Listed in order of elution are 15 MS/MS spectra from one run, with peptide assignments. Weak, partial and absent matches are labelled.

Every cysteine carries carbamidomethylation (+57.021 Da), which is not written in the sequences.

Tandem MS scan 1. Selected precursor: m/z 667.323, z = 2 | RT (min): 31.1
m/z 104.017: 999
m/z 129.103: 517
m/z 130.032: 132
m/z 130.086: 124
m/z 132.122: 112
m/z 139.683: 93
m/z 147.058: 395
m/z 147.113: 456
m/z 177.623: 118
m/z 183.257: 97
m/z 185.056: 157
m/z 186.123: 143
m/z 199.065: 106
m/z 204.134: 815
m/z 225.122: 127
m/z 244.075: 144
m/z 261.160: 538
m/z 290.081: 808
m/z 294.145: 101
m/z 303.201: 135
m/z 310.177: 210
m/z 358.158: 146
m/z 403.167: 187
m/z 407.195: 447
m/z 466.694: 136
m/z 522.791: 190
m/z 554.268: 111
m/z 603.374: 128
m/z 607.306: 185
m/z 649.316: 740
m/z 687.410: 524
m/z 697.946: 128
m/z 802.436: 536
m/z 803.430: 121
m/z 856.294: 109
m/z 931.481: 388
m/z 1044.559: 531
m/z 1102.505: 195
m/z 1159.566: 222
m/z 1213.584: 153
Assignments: nothing assigned
Rank 1: unknown
Observed mass: 1332.631 Da

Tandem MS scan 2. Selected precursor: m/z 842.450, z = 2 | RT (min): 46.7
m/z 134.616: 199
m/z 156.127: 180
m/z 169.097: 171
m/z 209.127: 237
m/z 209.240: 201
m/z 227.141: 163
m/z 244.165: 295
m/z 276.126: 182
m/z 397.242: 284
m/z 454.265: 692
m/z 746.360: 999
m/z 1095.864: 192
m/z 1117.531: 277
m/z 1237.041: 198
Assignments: 746.360 = y(6) | 1117.531 = y(10) | 227.141 = b(2) | 397.242 = b(4) | 454.265 = b(5) | 209.127 = b(2)-H2O
Rank 1: [Delta:H(2)C(2)]-VTVAGLAGKDPVQCSR 40%; else anything else 60%
Observed mass: 1682.885 Da

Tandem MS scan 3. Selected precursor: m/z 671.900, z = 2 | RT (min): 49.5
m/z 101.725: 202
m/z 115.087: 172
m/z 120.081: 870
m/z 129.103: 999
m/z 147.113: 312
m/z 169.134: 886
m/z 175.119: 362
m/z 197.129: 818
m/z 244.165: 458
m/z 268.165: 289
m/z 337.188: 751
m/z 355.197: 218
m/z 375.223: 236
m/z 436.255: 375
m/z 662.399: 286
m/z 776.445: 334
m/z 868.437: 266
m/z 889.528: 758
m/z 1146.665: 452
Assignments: 175.119 = y(1) | 662.399 = y(5) | 776.445 = y(6) | 889.528 = y(7) | 1146.665 = y(10) | 197.129 = b(2) | 268.165 = b(3) | 355.197 = b(4) | 337.188 = b(4)-H2O | 436.255 = b(5)-H2O | 169.134 = a(2)
Rank 1: [Delta:H(2)C(2)]-VAASVLNPYVKR 85%; else anything else 15%
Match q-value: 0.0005 | Observed mass: 1341.785 Da

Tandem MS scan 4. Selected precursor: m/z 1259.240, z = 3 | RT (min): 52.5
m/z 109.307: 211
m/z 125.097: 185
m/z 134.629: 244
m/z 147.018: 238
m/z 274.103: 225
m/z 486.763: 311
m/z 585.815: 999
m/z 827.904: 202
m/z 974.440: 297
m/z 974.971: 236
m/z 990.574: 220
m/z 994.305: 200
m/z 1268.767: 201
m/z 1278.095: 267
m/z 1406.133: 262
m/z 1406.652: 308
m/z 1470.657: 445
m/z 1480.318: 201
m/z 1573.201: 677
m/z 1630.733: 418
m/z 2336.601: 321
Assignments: 486.763 = y(8)++ | 585.815 = y(10)++ | 974.971 = y(18)++ | 1278.095 = y(24)++ | 1406.652 = y(27)++ | 1630.733 = y(31)++ | 274.103 = b(3)
Rank 1: SGEELDGFEGEASSTSMISGASSPYQ[Deamidated]PTTEPVSQRR 55%; else anything else 45%
Observed mass: 3774.698 Da

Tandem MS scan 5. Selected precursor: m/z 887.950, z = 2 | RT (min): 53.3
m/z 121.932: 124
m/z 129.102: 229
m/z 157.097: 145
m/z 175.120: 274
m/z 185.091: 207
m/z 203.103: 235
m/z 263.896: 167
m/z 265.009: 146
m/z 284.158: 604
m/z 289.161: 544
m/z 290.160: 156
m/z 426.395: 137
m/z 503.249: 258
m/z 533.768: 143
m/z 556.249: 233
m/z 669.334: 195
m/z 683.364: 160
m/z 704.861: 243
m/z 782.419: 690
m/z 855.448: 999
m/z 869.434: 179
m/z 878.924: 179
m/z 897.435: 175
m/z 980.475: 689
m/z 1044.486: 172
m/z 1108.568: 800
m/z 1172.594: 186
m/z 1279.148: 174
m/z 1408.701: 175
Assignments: 175.120 = y(1) | 556.249 = y(4) | 669.334 = y(5) | 782.419 = y(6) | 897.435 = y(7) | 1044.486 = y(8) | 1172.594 = y(9) | 203.103 = b(2) | 503.249 = b(5) | 185.091 = b(2)-H2O | 284.158 = b(3)-H2O | 855.448 = prec-CH4SO++ | 878.924 = prec-NH3++
Rank 1: TTVSNVKM[Oxidation]DILSYMR via the M+1 peak 99%
Molecular formula: C75H128N20O25S2 | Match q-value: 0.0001 | Observed mass: 1773.885 Da (M+1 peak)

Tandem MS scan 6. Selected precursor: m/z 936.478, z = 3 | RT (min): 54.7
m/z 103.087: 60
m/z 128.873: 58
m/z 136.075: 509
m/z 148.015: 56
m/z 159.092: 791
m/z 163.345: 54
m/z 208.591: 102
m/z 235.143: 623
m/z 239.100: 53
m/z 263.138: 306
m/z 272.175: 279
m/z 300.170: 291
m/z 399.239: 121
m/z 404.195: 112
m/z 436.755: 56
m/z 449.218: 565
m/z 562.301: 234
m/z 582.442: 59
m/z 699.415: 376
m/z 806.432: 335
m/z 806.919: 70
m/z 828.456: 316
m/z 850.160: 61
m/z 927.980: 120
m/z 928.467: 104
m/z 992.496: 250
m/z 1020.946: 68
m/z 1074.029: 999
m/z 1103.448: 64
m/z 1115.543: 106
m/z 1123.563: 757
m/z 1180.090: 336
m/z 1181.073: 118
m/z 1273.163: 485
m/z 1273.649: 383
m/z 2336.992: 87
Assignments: 699.415 = y(6) | 828.456 = y(7) | 806.432 = y(13)++ | 927.980 = y(15)++ | 992.496 = y(16)++ | 1074.029 = y(17)++ | 1123.563 = y(18)++ | 263.138 = b(2) | 449.218 = b(3) | 562.301 = b(4) | 235.143 = a(2) | 272.175 = internal WL-CO | 300.170 = internal WL | 399.239 = internal VWL | 136.075 = imm(Y) | 159.092 = imm(W)
Rank 1: YVWLVYEQDR[Methyl]PLKCDEPILSNR 20%; else YVWLVYEQDRPLKCD[Methyl]EPILSNR 15%; else anything else 65%
Observed mass: 2806.412 Da

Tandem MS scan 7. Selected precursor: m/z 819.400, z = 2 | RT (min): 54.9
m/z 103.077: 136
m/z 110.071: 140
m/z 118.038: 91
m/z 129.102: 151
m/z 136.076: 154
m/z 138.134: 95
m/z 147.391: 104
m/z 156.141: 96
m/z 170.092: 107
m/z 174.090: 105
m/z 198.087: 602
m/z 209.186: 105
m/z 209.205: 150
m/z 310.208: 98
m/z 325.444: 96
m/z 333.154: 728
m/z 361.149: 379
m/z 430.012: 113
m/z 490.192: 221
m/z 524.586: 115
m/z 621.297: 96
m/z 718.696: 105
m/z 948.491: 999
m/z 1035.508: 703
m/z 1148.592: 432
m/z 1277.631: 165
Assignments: 948.491 = y(9) | 1035.508 = y(10) | 1148.592 = y(11) | 1277.631 = y(12) | 198.087 = b(2) | 361.149 = b(3) | 490.192 = b(4) | 170.092 = a(2) | 333.154 = a(3) | 136.076 = imm(Y)
Rank 1: [Delta:H(2)C(2)]-NGYELSPTAAANFTR 40%; else anything else 60%
Observed mass: 1636.785 Da

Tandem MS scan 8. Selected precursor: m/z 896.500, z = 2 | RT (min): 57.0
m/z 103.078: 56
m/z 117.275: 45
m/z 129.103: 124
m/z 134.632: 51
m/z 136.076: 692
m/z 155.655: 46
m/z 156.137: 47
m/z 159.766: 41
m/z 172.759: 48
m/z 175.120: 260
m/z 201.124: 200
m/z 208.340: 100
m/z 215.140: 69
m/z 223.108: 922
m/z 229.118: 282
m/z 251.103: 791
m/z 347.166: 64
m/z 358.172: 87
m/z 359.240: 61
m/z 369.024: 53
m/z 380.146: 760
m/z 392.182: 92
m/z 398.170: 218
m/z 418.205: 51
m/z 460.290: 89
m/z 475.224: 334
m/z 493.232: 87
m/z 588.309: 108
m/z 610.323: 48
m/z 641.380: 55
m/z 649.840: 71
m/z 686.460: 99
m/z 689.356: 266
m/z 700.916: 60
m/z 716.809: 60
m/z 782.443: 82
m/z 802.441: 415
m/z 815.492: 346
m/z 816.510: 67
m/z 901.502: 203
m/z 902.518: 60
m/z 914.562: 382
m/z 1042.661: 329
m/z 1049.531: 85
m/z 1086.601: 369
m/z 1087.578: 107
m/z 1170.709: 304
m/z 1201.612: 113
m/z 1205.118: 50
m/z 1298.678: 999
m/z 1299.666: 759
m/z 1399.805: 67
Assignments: 175.120 = y(1) | 359.240 = y(3) | 460.290 = y(4) | 686.460 = y(6) | 815.492 = y(7) | 914.562 = y(8) | 1042.661 = y(9) | 1170.709 = y(10) | 700.916 = y(12)++ | 782.443 = y(13)++ | 229.118 = b(2) | 392.182 = b(3) | 493.232 = b(4) | 610.323 = b(10)++ | 641.380 = y(11)-H2O++ | 475.224 = b(4)-H2O | 1201.612 = b(10)-H2O | 201.124 = a(2) | 136.076 = imm(Y)
Rank 1: DLYTQ[Deamidated]QKVEILTALR 90%; else DLYTQQ[Deamidated]KVEILTALR 5%
Molecular formula: C80H134N20O26 | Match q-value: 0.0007 | Observed mass: 1790.985 Da

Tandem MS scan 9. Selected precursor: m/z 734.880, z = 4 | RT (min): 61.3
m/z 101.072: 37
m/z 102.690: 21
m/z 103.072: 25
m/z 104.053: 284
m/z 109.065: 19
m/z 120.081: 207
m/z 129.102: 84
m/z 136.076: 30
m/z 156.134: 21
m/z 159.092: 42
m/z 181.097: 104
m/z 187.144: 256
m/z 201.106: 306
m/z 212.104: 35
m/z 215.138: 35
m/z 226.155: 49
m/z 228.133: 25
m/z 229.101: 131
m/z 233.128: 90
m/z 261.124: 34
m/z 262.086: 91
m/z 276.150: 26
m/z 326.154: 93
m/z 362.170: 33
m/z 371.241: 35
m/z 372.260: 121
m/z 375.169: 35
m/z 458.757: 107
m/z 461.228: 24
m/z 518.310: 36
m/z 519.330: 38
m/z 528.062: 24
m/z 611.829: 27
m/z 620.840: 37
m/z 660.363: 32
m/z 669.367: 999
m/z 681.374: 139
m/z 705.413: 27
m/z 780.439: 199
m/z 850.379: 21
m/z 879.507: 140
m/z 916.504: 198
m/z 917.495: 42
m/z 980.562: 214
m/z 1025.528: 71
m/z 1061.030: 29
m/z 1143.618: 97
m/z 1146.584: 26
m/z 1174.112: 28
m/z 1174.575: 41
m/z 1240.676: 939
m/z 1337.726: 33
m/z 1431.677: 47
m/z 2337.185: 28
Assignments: 1143.618 = y(10) | 1240.676 = y(11) | 620.840 = y(11)++ | 1337.726 = y(12) | 669.367 = y(12)++ | 215.138 = b(2) | 187.144 = a(2) | 261.124 = internal YP | 104.053 = imm(M) | 136.076 = imm(Y)
Rank 1: TLSSPSNRPSGETSVPPPPAVGRMYPPR via the M+2 peak 55%; else anything else 45%
Observed mass: 2935.491 Da (M+2 peak)

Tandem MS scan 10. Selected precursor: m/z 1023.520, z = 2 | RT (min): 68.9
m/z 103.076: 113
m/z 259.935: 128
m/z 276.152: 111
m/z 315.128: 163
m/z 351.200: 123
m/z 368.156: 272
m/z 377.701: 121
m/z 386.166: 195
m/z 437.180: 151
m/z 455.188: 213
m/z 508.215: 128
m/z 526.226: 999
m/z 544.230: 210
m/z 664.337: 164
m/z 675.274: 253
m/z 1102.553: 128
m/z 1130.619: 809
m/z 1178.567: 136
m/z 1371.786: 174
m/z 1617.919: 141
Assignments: 351.200 = y(3) | 1130.619 = y(10) | 315.128 = b(4) | 386.166 = b(5) | 544.230 = b(7) | 675.274 = b(8) | 368.156 = b(5)-H2O | 455.188 = b(6)-H2O | 526.226 = b(7)-H2O
Rank 1: [Acetyl]-AGGSASAMLQPLLDNQVGFK 40%; else anything else 60%
Observed mass: 2045.025 Da

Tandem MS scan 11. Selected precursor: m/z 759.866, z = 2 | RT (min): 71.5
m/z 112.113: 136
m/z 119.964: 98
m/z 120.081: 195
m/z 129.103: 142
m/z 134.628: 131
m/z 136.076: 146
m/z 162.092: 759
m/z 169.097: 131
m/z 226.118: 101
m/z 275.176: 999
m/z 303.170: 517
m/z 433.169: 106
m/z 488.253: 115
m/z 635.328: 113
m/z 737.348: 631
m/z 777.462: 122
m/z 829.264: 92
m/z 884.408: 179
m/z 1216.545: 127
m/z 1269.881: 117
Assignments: 737.348 = y(7) | 884.408 = y(8) | 1216.545 = y(11) | 303.170 = b(2) | 488.253 = b(4) | 635.328 = b(5) | 129.103 = y(1)-H2O | 112.113 = a(1) | 275.176 = a(2) | 433.169 = internal PYGD | 120.081 = imm(F) | 136.076 = imm(Y)
Rank 1: [Delta:H(2)C(2)]-IYANFFPYGDASK 35%; else anything else 65%
Observed mass: 1517.717 Da

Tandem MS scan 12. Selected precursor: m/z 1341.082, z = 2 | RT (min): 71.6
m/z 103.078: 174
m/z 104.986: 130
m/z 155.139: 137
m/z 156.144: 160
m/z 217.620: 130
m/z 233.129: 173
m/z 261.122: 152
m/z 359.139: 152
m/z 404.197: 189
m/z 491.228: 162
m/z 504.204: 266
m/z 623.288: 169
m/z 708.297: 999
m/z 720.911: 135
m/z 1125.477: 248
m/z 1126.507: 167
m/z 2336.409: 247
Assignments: 404.197 = y(3) | 491.228 = y(4) | 1125.477 = y(10) | 261.122 = b(2) | 504.204 = b(4) | 708.297 = b(6) | 233.129 = a(2)
Rank 1: [Delta:H(2)C(2)]-YAQDFGLVEEACFPYTGTDSPCK 40%; else anything else 60%
Observed mass: 2680.149 Da

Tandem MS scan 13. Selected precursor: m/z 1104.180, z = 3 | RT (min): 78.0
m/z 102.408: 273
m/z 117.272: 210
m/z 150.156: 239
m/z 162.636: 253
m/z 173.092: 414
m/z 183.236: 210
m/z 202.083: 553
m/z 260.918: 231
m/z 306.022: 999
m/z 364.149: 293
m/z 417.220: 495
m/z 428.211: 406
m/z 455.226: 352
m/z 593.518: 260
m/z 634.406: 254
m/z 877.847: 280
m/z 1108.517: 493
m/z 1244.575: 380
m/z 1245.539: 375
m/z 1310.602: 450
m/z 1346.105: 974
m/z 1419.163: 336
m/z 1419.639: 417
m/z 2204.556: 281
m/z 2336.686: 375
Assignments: 417.220 = y(3) | 1108.517 = y(9) | 1310.602 = y(21)++ | 1346.105 = y(22)++ | 1419.639 = y(23)++ | 173.092 = b(2) | 455.226 = b(5)-H2O
Rank 1: ATSNVFAMFDQSQ[Deamidated]IQEFKEAFNMIDQNR 15%; else ATSNVFAMFDQSQIQ[Deamidated]EFKEAFNMIDQNR 15%; else ATSNVFAMFDQ[Deamidated]SQIQEFKEAFNMIDQNR 15%; else anything else 55%
Observed mass: 3309.518 Da

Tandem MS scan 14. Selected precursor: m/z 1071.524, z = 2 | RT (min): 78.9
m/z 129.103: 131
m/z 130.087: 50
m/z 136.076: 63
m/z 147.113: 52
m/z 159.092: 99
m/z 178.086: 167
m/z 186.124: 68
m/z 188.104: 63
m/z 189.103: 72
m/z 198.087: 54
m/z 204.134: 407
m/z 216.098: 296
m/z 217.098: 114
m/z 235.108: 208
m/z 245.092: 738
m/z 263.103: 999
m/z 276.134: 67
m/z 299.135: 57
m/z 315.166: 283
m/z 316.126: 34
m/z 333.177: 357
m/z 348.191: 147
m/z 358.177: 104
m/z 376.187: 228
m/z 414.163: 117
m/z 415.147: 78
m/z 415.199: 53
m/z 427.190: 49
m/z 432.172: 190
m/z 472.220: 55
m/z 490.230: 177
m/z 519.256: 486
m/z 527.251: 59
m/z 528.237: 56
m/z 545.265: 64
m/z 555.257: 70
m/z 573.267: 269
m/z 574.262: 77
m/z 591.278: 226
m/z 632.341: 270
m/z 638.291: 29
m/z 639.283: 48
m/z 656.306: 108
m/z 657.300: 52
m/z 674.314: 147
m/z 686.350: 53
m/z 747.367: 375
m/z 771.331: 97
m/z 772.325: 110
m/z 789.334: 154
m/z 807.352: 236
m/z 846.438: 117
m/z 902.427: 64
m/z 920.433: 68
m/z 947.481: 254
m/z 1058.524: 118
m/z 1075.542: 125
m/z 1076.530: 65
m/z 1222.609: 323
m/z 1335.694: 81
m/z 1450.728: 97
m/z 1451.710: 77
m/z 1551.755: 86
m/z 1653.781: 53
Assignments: 147.113 = y(1) | 204.134 = y(2) | 333.177 = y(3) | 519.256 = y(4) | 632.341 = y(5) | 747.367 = y(6) | 846.438 = y(7) | 947.481 = y(8) | 1075.542 = y(9) | 1222.609 = y(10) | 1335.694 = y(11) | 1450.728 = y(12) | 263.103 = b(2) | 376.187 = b(3) | 490.230 = b(4) | 591.278 = b(5) | 807.352 = b(7) | 920.433 = b(8) | 129.103 = y(1)-H2O | 130.087 = y(1)-NH3 | 186.124 = y(2)-H2O | 315.166 = y(3)-H2O | 1058.524 = y(9)-NH3 | 245.092 = b(2)-H2O | 358.177 = b(3)-H2O | 472.220 = b(4)-H2O | 573.267 = b(5)-H2O | 674.314 = b(6)-H2O | 789.334 = b(7)-H2O | 902.427 = b(8)-H2O | 178.086 = a(1) | 235.108 = a(2) | 348.191 = a(3) | 188.104 = internal NT-CO | 198.087 = internal NT-H2O | 216.098 = internal NT | 276.134 = internal FQ | 415.199 = internal DLW | 432.172 = internal NTTD | 136.076 = imm(Y) | 159.092 = imm(W)
Rank 1: [Acetyl]-YGINTTDIFQTVDLWEGK 65%; else anything else 35%
Observed mass: 2141.033 Da

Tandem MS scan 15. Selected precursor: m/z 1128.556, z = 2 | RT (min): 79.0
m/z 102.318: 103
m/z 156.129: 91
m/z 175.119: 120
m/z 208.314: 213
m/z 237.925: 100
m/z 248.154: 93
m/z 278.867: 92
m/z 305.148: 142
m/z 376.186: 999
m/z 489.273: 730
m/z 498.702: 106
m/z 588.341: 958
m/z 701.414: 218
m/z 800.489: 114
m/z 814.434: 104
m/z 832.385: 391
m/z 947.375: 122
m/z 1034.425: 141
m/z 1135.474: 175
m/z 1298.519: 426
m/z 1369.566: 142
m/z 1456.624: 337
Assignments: 175.119 = y(1) | 832.385 = y(7) | 1034.425 = y(9) | 1135.474 = y(10) | 1369.566 = y(12) | 1456.624 = y(13) | 305.148 = b(2) | 376.186 = b(3) | 489.273 = b(4) | 588.341 = b(5) | 701.414 = b(6) | 800.489 = b(7)
Rank 1: [Acetyl]-VYAIVLVSAYTSDLGDENER 90%
Molecular formula: C99H154N24O36 | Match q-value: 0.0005 | Observed mass: 2255.097 Da

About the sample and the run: The sample derives from Homo sapiens. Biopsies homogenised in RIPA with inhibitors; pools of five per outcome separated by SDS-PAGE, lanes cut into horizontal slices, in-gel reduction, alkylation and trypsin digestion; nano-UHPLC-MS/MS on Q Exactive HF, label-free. Recorded for this sample: run type: fraction series; material: kidney cortex biopsy, pooled; fraction: gel slice 20. The proteins underwent trypsin digestion. The instrument was Q Exactive HF.